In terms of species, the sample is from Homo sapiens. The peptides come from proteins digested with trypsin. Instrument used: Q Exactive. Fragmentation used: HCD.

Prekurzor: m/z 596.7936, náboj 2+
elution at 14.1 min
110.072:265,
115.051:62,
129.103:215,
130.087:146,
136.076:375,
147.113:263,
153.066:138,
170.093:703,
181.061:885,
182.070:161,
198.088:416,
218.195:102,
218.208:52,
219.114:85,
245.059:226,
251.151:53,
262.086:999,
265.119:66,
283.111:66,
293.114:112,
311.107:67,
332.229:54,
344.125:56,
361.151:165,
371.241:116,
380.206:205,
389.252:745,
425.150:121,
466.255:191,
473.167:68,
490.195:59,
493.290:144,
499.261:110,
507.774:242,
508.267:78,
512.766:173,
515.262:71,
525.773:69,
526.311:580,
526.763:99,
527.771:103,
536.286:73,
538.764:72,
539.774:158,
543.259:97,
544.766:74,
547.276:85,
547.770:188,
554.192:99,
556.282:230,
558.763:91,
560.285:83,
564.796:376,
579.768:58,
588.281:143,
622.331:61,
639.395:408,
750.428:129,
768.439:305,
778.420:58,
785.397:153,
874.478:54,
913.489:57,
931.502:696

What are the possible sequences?
NM(+15.99)YELHK(+114.04)K 0.99

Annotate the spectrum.
y1 +K 147.113
y2 +K(+114.04) 389.252
y3 +H 526.311
y4 +L 639.395
y5 +E 768.439
y6 +Y 931.502
y6++ 466.255
y7++ +M(+15.99) 539.774
b2 +NM(+15.99) 262.086
b3 +Y 425.150
b4 +E 554.192
y1-H2O 129.103
y1-NH3 130.087
y2-H2O 371.241
y5-H2O 750.428
y6-H2O 913.489
y7-CH4SO++ 507.774
b2-CH4SO 198.088
b2-NH3 245.059
b3-CH4SO 361.151
b4-CH4SO 490.195
precursor-CH4SO++ 564.796
precursor-NH3++ 588.281
internal LH 251.151
internal YE-CO 265.119
internal M(+15.99)Y-CO 283.111
internal YE 293.114
internal M(+15.99)Y 311.107
internal HK(+114.04) 380.206
internal LHK(+114.04) 493.290
internal YELH 543.259
internal ELHK(+114.04) 622.331
imm H 110.072
imm Y 136.076